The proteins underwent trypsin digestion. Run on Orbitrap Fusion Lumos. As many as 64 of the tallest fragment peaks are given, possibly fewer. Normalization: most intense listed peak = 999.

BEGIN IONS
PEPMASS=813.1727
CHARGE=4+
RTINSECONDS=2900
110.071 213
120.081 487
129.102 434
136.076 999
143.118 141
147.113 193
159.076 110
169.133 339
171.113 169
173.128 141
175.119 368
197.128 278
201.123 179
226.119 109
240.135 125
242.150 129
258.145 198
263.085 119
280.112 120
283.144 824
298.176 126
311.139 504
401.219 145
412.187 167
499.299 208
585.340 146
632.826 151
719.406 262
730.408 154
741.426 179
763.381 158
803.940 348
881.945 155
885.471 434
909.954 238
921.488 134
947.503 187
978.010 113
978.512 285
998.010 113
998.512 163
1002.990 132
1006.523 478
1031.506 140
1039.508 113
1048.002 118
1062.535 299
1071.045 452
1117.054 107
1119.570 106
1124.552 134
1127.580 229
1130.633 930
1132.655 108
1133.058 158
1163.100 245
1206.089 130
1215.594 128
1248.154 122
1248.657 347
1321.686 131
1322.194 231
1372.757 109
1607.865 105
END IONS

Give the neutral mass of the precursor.
Computed: 3248.662 Da. Method: (m/z − 1.00728) × 4.

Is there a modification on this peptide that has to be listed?
Modifications to report: none.

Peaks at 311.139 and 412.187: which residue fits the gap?
The spacing of 101.048 matches threonine (T), whose residue mass is 101.048.

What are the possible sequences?
YFTPVFGLAIEGNAYFSNKPWKSTGTVVR
Estimated confidence: high

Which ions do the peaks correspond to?
175.119 [y(1) +R] | 719.406 [y(7)] | 1130.633 [y(10) +PWK] | 730.408 [y(13) 2+ +SNK] | 803.940 [y(14) 2+ +F] | 885.471 [y(15) 2+ +Y] | 978.010 [y(17) 2+ +NA] | 1006.523 [y(18) 2+ +G] | 1071.045 [y(19) 2+ +E] | 1127.580 [y(20) 2+ +I] | 1163.100 [y(21) 2+ +A] | 1248.154 [y(23) 2+ +GL] | 1321.686 [y(24) 2+ +F] | 311.139 [b(2) +YF] | 412.187 [b(3) +T] | 998.010 [y(18)-NH3 2+] | 1062.535 [y(19)-NH3 2+] | 978.512 [b(9)-H2O] | 283.144 [a(2)] | 143.118 [internal-GL-CO] | 159.076 [internal-TG] | 169.133 [internal-PV-CO] | 171.113 [internal-GL] | 173.128 [internal-TV-CO] | 197.128 [internal-PV] | 201.123 [internal-TV] | 240.135 [internal-GTV-H2O] | 242.150 [internal-GLA] | 258.145 [internal-GTV] | 298.176 [internal-TPV] | 401.219 [internal-PVFG] | 585.340 [internal-PVFGLA] | 120.081 [immonium F] | 136.076 [immonium Y] | 998.512 [y(18)-NH3 2+ isotope] | 1248.657 [y(23) 2+ isotope] | 1322.194 [y(24) 2+ isotope]

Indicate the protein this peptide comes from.
Major outer membrane protein OmpA (PI172_1321, A0AAD1F7C5), residues 87 to 115; number of other genes with the same peptide: 7.